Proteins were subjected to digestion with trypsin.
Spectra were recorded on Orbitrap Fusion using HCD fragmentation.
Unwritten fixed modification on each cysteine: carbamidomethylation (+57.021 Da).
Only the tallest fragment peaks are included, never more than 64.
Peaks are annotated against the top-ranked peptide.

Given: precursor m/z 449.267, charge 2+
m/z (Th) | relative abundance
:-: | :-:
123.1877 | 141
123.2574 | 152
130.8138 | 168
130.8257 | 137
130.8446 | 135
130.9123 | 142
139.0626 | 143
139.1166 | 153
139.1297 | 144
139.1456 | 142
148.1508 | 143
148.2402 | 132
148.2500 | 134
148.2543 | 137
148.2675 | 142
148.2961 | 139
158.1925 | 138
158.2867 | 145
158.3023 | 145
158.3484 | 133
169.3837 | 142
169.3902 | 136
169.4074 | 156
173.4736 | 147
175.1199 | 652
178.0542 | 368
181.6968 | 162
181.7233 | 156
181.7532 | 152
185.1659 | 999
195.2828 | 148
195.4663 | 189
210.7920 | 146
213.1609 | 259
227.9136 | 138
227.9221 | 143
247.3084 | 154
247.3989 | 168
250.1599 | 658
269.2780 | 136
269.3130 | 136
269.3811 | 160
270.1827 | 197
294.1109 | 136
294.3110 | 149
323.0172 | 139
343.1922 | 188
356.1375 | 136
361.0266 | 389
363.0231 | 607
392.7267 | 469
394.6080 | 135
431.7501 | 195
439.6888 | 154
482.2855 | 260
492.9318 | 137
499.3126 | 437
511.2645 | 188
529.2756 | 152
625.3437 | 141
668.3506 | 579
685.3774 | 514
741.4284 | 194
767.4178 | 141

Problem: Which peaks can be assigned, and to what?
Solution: 175.1199 y1, 499.3126 y4, 250.1599 y4^2, 685.3774 y6, 343.1922 y6^2, 392.7267 y7^2, 213.1609 b2, 270.1827 b3, 482.2855 y4-17, 668.3506 y6-17, 767.4178 y7-17, 185.1659 a2

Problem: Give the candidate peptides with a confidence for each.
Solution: LVGEPARR
Reliability: good

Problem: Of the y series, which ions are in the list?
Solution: y1, y4, y6 and y7.

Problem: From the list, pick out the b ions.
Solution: b2 and b3.